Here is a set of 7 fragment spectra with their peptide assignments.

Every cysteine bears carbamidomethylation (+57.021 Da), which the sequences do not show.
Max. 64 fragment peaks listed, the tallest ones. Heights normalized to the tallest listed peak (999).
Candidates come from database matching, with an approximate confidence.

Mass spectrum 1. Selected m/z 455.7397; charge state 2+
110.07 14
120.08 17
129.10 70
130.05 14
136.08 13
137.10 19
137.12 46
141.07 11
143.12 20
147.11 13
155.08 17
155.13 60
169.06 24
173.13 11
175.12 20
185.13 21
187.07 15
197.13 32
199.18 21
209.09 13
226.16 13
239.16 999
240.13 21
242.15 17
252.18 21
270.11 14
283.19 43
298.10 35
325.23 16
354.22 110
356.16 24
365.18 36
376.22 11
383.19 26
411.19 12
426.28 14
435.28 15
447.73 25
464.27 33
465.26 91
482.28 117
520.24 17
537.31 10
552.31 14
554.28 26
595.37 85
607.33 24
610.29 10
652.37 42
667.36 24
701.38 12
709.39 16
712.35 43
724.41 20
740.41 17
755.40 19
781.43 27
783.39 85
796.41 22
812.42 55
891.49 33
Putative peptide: EGEIQAGAK[+8.0142]
ID confidence: high
Formula: C31[13C]6H63N9[15N]2O15 | Monoisotopic mass: 909.4647 Da | Explained intensity: 25% | Protein's organism: Homo sapiens | Precursor neutral mass: 909.465 Da
Ion assignments: y(1) 155.13; y(2) 226.16; y(3) 283.19; y(4) 354.22; y(5) 482.28; y(6) 595.37; y(7) 724.41; y(8) 781.43; b(2) 187.07; y(1)-H2O 137.12; y(5)-NH3 465.26; b(2)-H2O 169.06; b(3)-H2O 298.10; b(4)-H2O 411.19

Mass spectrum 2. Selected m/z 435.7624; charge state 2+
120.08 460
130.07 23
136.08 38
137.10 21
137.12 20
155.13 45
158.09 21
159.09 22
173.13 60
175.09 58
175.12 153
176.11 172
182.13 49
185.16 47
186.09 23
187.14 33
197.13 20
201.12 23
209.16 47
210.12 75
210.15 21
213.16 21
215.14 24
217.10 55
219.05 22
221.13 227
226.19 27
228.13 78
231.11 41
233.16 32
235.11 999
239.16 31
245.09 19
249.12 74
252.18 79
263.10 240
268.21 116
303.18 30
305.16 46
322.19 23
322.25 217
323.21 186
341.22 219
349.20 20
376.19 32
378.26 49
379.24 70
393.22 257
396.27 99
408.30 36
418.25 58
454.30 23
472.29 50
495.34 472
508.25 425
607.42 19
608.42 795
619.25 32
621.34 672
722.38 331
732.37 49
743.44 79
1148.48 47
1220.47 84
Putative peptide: DFLVQIK[+8.0142]
ID confidence: high
Formula: C35[13C]6H67N7[15N]2O11 | Monoisotopic mass: 869.5102 Da | Explained intensity: 48% | Protein's organism: Homo sapiens | Precursor neutral mass: 869.510 Da
Ion assignments: y(1) 155.13; y(2) 268.21; y(3) 396.27; y(4) 495.34; y(5) 608.42; b(2) 263.10; b(3) 376.19; y(1)-H2O 137.12; y(3)-H2O 378.26; y(3)-NH3 379.24; b(2)-H2O 245.09; a(2) 235.11; internal LV-CO 185.16; internal LV 213.16; internal VQ 228.13; internal LVQ 341.22; internal LVQI 454.30; Imm-F 120.08

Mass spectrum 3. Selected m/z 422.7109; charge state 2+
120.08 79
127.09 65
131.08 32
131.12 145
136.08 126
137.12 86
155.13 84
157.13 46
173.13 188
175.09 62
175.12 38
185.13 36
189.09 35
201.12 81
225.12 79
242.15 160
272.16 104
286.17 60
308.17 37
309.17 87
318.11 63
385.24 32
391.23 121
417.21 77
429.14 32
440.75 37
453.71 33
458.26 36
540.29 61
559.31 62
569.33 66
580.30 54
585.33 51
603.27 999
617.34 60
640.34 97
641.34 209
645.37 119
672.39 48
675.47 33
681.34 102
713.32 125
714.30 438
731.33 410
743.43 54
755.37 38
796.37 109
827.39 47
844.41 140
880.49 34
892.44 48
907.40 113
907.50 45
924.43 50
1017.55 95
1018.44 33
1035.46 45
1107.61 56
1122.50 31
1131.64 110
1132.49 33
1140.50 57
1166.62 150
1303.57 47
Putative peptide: LQGEMMK[+8.0142]
ID confidence: high
Formula: C28[13C]6H61N7[15N]2O11S2 | Monoisotopic mass: 843.4074 Da | Explained intensity: 43% | Protein's organism: Homo sapiens | Precursor neutral mass: 843.407 Da
Ion assignments: y(1) 155.13; y(2) 286.17; y(3) 417.21; y(5) 603.27; y(6) 731.33; b(2) 242.15; y(1)-H2O 137.12; y(6)-H2O 713.32; y(6)-NH3 714.30; b(2)-NH3 225.12; precursor 844.41; internal GEM 318.11

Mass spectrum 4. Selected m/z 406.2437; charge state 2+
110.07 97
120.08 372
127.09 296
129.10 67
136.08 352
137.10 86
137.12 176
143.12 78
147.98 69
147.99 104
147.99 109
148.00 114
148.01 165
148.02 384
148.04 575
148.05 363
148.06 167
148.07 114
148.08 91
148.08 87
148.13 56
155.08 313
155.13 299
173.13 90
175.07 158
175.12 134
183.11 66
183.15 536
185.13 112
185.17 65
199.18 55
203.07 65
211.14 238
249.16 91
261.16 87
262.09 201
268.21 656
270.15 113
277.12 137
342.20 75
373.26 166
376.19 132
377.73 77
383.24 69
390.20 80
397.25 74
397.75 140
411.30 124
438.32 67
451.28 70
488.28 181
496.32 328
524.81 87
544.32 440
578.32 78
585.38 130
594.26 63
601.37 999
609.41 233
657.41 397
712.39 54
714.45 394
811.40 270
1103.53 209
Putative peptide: GPIFELK[+8.0142]
ID confidence: high
Formula: C33[13C]6H62N6[15N]2O10 | Monoisotopic mass: 810.4731 Da | Explained intensity: 26% | Protein's organism: Homo sapiens | Precursor neutral mass: 810.473 Da
Ion assignments: y(1) 155.13; y(2) 268.21; y(3) 397.25; y(4) 544.32; y(5) 657.41; y(6)^2 377.73; b(2) 155.08; y(1)-H2O 137.12; a(2) 127.09; internal IFE 390.20; Imm-F 120.08

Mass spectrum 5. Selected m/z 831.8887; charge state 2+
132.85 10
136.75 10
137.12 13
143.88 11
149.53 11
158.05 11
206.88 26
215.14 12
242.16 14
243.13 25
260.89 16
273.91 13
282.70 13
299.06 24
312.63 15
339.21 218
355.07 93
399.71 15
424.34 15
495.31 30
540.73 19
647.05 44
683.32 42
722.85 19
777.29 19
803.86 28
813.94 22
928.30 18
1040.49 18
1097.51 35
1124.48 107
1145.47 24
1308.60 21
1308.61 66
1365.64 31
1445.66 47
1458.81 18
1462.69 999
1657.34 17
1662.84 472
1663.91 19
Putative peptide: EAPGPNGATEEDGVPSK[+8.0142]
ID confidence: high
Formula: C62[13C]6H107N17[15N]2O29 | Monoisotopic mass: 1661.7624 Da | Explained intensity: 57% | Protein's organism: Homo sapiens | Precursor neutral mass: 1661.763 Da
Ion assignments: y(2) 242.16; y(3) 339.21; y(5) 495.31; y(10) 1040.49; y(11) 1097.51; y(13) 1308.61; y(14) 1365.64; y(14)^2 683.32; y(15) 1462.69; y(1)-H2O 137.12; y(15)-NH3 1445.66; y(15)-H2O^2 722.85

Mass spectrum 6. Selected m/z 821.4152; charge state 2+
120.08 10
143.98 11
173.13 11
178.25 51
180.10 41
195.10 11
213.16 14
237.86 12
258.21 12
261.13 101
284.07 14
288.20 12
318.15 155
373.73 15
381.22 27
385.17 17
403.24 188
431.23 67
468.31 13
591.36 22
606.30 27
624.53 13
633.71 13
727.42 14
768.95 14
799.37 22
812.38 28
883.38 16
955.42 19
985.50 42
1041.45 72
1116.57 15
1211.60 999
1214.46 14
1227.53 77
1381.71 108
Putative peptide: IM[+15.9949]GIPEEEQMGLLR[+10.0083]
ID confidence: fairly high
Formula: C63[13C]6H118N14[15N]4O23S2 | Monoisotopic mass: 1640.8141 Da | Explained intensity: 75% | Protein's organism: Homo sapiens | Precursor neutral mass: 1640.816 Da
Ion assignments: y(4) 468.31; y(6) 727.42; y(8) 985.50; y(10) 1211.60; y(10)^2 606.30; y(12) 1381.71; b(2) 261.13; b(3) 318.15; b(4) 431.23; a(4) 403.24

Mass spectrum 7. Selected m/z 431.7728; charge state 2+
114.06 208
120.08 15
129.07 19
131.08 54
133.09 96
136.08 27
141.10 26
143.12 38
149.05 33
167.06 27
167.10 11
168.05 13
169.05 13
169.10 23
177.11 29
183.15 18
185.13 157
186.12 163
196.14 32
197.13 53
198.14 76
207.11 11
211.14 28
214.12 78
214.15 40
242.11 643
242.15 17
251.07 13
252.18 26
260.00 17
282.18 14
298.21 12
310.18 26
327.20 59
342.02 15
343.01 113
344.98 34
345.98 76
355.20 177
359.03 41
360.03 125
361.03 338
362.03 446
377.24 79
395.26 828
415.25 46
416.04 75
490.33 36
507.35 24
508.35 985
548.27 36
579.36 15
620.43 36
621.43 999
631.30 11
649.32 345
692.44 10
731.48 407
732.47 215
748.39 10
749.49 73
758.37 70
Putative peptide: VPGTLLPR[+10.0083]
ID confidence: fairly high
Formula: C33[13C]6H69N7[15N]4O10 | Monoisotopic mass: 861.5312 Da | Explained intensity: 29% | Protein's organism: Homo sapiens | Precursor neutral mass: 861.531 Da
Ion assignments: y(1) 185.13; y(2) 282.18; y(3) 395.26; y(4) 508.35; b(2) 197.13; b(4) 355.20; a(4) 327.20

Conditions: Sample from Homo sapiens. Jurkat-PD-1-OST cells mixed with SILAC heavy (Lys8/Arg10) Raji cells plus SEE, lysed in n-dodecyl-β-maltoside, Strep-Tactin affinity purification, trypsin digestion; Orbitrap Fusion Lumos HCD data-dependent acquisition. Protease: trypsin. The instrument in this experiment was Orbitrap Fusion Lumos. The peak lists were processed by MaxQuant, which moves fragments of known charge to their 1+ m/z.